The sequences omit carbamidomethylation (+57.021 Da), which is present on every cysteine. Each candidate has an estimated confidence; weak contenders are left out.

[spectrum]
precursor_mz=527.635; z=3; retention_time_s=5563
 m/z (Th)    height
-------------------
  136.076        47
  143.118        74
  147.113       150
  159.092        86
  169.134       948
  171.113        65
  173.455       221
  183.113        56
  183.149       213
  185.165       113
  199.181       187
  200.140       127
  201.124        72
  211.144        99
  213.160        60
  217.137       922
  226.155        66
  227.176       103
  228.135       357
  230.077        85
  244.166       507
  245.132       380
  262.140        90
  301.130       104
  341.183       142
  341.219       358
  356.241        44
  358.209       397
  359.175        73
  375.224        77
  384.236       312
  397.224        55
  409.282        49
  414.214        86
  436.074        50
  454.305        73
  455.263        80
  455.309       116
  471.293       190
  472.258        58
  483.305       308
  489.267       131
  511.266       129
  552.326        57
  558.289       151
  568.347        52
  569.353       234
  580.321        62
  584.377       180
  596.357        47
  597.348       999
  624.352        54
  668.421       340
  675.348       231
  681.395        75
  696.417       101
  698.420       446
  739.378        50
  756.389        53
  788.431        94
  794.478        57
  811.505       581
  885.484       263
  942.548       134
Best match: RGVAVNVPIWNLDK [0.99]
PTMs: none
Bonds covered: 10 of 13
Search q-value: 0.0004
Measured neutral mass: 1579.883 Da
Order not shown by the fragments: R1-A4
Peaks accounted for:
mz,ion
147.113,y1
262.140,y2
375.224,y3
489.267,y4
675.348,y5
788.431,y6
885.484,y7
384.236,b4
483.305,b5
597.348,b6
696.417,b7
580.321,b6-NH3
356.241,a4
455.309,a5
569.353,a6
668.421,a7
228.135,internal-GVA
397.224,internal-PIW
414.214,internal-IWN
511.266,internal-PIWN
624.352,internal-PIWNL
739.378,internal-PIWNLD
159.092,immonium W
Probably mixed in: LMLNLINPK, 2+, precursor 528.32. Ions: y2 244.166, b2 245.132, y3 358.209, y4 471.293, b4 472.258, y5 584.377, y6 698.420, y7 811.505, y8 942.548

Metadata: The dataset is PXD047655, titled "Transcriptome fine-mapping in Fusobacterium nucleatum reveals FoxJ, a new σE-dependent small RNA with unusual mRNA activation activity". The sample derives from Fusobacterium nucleatum subsp. nucleatum ATCC 23726. Recorded for this sample: strain: ATCC 23726; material: cells; genome: NZ_CP028109.1. The proteins underwent trypsin digestion. Instrument: Orbitrap Fusion, HCD.